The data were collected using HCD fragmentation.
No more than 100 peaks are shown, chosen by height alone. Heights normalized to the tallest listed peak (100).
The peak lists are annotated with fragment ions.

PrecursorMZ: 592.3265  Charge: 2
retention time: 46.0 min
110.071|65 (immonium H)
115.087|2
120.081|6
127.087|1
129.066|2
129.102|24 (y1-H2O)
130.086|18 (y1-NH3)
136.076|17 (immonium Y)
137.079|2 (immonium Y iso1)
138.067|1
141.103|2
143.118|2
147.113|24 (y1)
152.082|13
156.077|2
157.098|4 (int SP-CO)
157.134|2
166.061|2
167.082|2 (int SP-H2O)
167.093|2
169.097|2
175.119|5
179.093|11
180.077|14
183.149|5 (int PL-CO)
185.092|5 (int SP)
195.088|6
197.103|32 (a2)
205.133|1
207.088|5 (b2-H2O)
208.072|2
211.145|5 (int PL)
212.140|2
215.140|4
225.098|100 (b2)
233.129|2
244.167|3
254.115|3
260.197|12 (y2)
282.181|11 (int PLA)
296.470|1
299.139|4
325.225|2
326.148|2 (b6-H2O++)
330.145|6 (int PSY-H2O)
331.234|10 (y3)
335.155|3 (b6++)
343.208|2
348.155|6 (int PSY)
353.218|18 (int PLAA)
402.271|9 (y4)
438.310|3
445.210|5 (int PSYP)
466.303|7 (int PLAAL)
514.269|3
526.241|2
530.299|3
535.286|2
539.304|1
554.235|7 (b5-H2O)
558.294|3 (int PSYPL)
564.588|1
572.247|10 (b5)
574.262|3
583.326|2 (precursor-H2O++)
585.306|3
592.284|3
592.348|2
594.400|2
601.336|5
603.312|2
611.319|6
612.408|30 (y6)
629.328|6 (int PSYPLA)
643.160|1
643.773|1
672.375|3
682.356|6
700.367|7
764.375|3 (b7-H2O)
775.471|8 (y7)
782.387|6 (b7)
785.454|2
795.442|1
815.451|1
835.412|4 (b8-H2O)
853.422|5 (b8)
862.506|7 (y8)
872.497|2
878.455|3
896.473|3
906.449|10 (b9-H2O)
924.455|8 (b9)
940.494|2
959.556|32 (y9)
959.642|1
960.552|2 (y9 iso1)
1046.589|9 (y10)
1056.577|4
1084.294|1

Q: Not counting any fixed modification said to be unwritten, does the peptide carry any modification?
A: Nope.

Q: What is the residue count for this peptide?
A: The peptide is 11 residues long.

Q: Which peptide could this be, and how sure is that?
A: HSPSYPLAALK (prob. 0.99)

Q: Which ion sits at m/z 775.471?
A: The peak at m/z 775.471 is the ion y7, which here means the last 7 residues (YPLAALK), charge 1+.

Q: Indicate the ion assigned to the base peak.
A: The annotation at m/z 225.098 is b2, which stands for the first 2 residues (HS), charge 1+.

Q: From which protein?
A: Synaptopodin-2 (SYNPO2, Q9UMS6), residues 929 to 939.

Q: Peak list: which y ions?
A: y1, y2, y3, y4, y6, y7, y8, y9 and y10.